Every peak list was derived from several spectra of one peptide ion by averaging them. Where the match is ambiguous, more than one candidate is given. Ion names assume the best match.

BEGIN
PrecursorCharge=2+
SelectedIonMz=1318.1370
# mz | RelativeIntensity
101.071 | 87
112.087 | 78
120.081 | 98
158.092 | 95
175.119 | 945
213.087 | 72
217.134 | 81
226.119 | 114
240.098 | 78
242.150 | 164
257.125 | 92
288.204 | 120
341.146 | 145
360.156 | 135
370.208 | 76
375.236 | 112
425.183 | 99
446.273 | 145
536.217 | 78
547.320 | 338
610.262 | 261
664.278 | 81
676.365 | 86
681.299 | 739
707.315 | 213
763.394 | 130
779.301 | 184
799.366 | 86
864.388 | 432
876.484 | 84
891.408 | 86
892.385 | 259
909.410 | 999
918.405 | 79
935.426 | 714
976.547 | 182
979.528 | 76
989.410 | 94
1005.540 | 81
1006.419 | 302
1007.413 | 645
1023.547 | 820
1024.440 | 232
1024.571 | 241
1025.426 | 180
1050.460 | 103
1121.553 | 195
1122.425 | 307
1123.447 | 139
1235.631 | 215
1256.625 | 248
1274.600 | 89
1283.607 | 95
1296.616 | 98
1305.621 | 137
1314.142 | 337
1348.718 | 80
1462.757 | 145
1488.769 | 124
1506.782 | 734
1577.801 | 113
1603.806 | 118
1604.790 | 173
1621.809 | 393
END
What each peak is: 101.071 imm. Q | 112.087 imm. R-NH3 | 120.081 imm. F | 158.092 y1-NH3 | 175.119 y1 | 242.150 b2 | 288.204 y2 | 360.156 int. PDF | 370.208 b3 | 375.236 y3 | 446.273 y4 | 547.320 y5 | 676.365 y6 | 763.394 y7 | 876.484 y8 | 1005.540 y9-H2O | 1023.547 y9 | 1121.553 y10-NH3 | 1235.631 y11 | 1348.718 y12 | 1488.769 y14-CH4SO
Rank 1: IQQQQDIDNGM[Oxidation]LPDFISETASIR - 99%
Mods: oxidation on M11
Calculated mass: 2634.2595 Da
Share of listed intensity explained: 29%
Backbone bonds with an ion: 13 of 22
Residues the ladder does not order: I1-Q2, Q4-M11, P13-D14

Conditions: Source species: Escherichia coli. MS/MS fragmentation: HCD.